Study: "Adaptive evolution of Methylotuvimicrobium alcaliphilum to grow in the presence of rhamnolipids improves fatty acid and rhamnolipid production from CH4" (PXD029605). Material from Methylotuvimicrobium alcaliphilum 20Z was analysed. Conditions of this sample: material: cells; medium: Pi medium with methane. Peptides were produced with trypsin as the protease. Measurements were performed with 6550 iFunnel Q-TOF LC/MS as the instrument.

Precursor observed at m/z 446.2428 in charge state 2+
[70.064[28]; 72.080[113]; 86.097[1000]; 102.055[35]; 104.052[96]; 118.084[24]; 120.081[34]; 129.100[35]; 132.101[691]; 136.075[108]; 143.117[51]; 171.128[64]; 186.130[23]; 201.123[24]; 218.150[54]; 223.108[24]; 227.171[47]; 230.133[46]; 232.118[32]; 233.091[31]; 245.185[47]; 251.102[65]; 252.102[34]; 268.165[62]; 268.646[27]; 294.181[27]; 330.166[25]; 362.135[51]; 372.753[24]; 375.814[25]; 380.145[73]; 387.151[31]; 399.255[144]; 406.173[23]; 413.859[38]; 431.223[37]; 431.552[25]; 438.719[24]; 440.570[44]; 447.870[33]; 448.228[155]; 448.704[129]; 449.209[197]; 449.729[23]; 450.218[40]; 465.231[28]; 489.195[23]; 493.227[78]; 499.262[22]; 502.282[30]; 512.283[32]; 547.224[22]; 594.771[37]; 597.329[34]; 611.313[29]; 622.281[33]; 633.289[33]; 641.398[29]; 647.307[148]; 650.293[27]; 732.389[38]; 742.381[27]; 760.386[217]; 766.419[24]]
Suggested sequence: YSELPGLI, probability 98%
Chemical formula: C42H66N8O13 | Observed mass: 890.471 Da | Residues whose order the peaks leave open: Y1-S2, P5-G6
Ions assigned:
mz,ion
132.101,y1
245.185,y2
399.255,y4
641.398,y6
251.102,b2
380.145,b3
493.227,b4
647.307,b6
760.386,b7
233.091,b2-H2O
362.135,b3-H2O
742.381,b7-H2O
223.108,a2
465.231,a4
732.389,a7
268.165,internal LPG
330.166,internal SEL
70.064,P immonium
86.097,L/I immonium
102.055,E immonium
136.075,Y immonium